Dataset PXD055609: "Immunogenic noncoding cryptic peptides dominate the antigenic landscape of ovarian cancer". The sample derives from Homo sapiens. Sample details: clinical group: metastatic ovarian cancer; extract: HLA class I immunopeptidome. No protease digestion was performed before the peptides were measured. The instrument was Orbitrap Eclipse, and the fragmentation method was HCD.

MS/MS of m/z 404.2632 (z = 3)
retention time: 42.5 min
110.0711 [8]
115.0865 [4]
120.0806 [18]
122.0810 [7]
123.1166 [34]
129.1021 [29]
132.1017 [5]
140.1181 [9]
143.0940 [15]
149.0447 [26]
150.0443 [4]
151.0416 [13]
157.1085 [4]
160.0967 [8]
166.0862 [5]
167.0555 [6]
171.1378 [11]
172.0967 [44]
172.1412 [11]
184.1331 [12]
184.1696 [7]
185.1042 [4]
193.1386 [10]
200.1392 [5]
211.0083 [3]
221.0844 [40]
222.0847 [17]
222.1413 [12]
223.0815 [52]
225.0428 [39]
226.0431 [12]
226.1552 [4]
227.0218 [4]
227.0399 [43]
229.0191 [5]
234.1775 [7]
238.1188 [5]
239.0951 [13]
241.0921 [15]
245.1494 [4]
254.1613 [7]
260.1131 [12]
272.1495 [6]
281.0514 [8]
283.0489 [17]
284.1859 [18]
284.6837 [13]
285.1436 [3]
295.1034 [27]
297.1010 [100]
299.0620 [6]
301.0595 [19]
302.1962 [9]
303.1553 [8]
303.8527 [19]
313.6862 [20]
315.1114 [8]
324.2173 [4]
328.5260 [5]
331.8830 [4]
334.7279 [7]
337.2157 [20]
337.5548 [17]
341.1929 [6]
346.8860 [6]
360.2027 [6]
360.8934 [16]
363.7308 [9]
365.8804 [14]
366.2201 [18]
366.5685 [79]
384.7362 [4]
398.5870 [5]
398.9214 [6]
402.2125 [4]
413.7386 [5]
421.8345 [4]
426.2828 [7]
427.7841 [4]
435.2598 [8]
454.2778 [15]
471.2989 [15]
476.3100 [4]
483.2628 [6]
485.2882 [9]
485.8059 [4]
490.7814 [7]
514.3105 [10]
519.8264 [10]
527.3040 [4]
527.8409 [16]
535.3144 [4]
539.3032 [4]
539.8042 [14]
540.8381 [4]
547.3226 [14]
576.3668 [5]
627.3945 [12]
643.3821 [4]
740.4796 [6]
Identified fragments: y1 +L at 132.1017, y9(2+) at 527.8409, b2 +RP at 254.1613, b3 +S at 341.1929, b4 +L at 454.2778, b5(2+) +L at 284.1859, y4-NH3 at 514.3105, y5-NH3 at 627.3945, y6-NH3 at 740.4796, a4 at 426.2828, p-NH3(3+) at 398.5870, p-NH3(3+) M+1 at 398.9214
What it could be:
1. RPSLLLRRSL 90%
Theoretical neutral mass: 1209.7670 Da | Error: +0.7 ppm | Backbone bonds with an ion: 6 of 9 | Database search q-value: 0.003 | Protein's organism: Homo sapiens